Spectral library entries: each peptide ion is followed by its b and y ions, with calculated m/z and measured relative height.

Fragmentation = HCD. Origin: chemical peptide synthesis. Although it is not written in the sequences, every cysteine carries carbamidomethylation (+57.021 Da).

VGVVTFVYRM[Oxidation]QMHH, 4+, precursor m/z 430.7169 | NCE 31
156.077 999 y1
157.097 200 b2
256.166 270 b3
293.136 50 y2
355.234 60 b4
373.173 20 y8 3+
428.189 40 y6 2+
456.282 50 b5
509.721 490 y7 2+
511.295 30 b9 2+
559.255 430 y8 2+
603.350 20 b6
632.789 270 y9 2+
683.313 300 y10 2+
699.270 20 y5
732.847 110 y11 2+

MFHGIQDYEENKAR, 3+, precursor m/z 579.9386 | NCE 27
175.119 106 y1
244.651 85 y4 2+
246.156 106 y2
279.116 85 b2
309.172 64 y5 2+
373.693 64 y6 2+
374.251 85 y3
415.187 85 b7 2+
416.175 383 b3
455.225 595 y7 2+
473.197 64 b4
496.718 21 b8 2+
512.738 64 y8 2+
561.240 21 b9 2+
576.768 191 y9 2+
586.281 106 b5
617.337 361 y5
633.310 106 y10 2+
661.820 999 y11 2+
714.339 85 b6
730.350 956 y12 2+
746.379 298 y6
803.884 213 y13 2+
829.366 319 b7
909.442 85 y7
992.429 64 b8
1024.469 106 y8
1121.472 43 b9
1152.528 43 y9

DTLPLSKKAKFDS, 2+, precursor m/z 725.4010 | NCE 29
217.082 250 b2
221.077 20 y2
330.166 30 b3
368.145 40 y3
427.219 40 b4
455.753 20 y8 2+
496.240 50 y4
512.295 30 y9 2+
541.832 60 b10 2+
560.822 999 y10 2+
567.277 50 y5
615.366 80 b11 2+
617.364 150 y11 2+
667.888 90 y12 2+
672.880 230 b12 2+
695.372 60 y6
823.467 40 y7
883.525 30 b8
910.499 130 y8
1023.583 40 y9
1082.657 30 b10
1120.636 360 y10

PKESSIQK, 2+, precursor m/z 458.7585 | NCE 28
147.113 233 y1
226.155 289 b2
275.171 144 y2
355.198 111 b3
385.706 22 b7 2+
388.255 33 y3
410.232 355 y7 2+
442.230 22 b4
475.287 55 y4
529.262 33 b5
562.320 244 y5
642.346 144 b6
691.362 999 y6
770.404 133 b7
819.457 477 y7

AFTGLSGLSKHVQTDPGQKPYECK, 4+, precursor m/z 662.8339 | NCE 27
147.113 30 y1
219.113 140 b2
307.143 80 y2
320.160 30 b3
348.655 20 y5 2+
377.182 20 b4
490.266 20 b5
550.298 10 b11 2+
553.769 999 y9 2+
599.249 10 y4
599.833 10 b12 2+
634.644 10 y16 3+
663.862 100 b13 2+
672.339 10 y17 3+
691.346 40 y18 3+
696.302 130 y5
720.357 120 y19 3+
758.051 30 y20 3+
771.899 280 b15 2+
775.369 30 y13 2+
777.058 140 y21 3+
810.741 240 y22 3+
824.397 30 y6
843.899 20 y14 2+
912.966 10 b18 2+
951.462 20 y16 2+
952.456 20 y7
1009.477 20 y8
1036.515 20 y18 2+
1080.031 10 y19 2+
1106.530 50 y9

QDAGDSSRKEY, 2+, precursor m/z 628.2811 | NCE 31
182.081 240 y1
244.093 519 b2
315.130 210 b3
385.196 360 y6 2+
442.709 140 y7 2+
471.220 280 y8 2+
506.738 969 y9 2+
537.744 420 b10 2+
564.252 230 y10 2+
682.352 220 y5
769.384 999 y6
884.411 350 y7
941.432 739 y8
1012.469 939 y9
1127.496 210 y10

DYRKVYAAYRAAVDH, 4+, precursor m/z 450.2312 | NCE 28
156.077 460 y1
271.104 140 y2
279.098 20 b2
282.150 40 b4 2+
331.685 340 b5 2+
370.172 40 y3
379.521 80 y10 3+
412.544 40 y11 3+
413.216 140 b6 2+
416.209 90 y7 2+
429.560 30 b10 3+
441.209 20 y4
448.735 50 b7 2+
451.728 500 y8 2+
453.239 10 b11 3+
455.242 10 y12 3+
476.918 40 b12 3+
484.253 40 b8 2+
487.246 999 y9 2+
507.276 120 y13 3+
509.940 80 b13 3+
512.246 40 y5
548.283 330 b14 3+
561.630 60 y14 3+
563.294 320 b4
568.778 949 y10 2+
618.312 60 y11 2+
662.362 140 b5
714.873 30 b12 2+
764.407 20 b13 2+
902.448 20 y8
973.485 20 y9